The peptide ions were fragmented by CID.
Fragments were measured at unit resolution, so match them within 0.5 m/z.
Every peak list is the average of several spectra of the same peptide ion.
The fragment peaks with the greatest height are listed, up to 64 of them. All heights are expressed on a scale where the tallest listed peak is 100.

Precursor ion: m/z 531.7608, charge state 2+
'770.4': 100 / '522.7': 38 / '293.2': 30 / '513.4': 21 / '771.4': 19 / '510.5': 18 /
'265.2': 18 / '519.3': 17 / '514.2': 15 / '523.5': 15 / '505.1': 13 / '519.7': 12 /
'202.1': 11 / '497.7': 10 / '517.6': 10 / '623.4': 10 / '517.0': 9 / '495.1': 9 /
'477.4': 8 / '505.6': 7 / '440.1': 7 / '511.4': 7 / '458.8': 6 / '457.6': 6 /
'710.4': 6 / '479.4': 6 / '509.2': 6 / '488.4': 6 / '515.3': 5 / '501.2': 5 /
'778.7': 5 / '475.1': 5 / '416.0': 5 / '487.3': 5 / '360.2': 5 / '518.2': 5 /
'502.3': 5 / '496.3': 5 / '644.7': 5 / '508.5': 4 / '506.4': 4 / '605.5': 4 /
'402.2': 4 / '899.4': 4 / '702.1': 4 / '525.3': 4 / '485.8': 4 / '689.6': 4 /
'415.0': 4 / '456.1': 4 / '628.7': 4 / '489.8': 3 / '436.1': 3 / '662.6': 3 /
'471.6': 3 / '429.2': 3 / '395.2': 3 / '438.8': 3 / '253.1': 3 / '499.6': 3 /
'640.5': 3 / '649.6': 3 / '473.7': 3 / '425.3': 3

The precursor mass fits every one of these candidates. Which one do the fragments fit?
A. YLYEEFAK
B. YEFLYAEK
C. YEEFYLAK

B, i.e. YEFLYAEK. Matched b and y fragment ions: 3 for A, 6 for B and 3 for C.

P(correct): 90%
Identified fragments: 510.5 [y4], 623.4 [y5], 770.4 [y6], 293.2 [b2], 440.1 [b3], 265.2 [a2], 522.7 [parent-H2O++], 511.4 [y4 isotope], 771.4 [y6 isotope]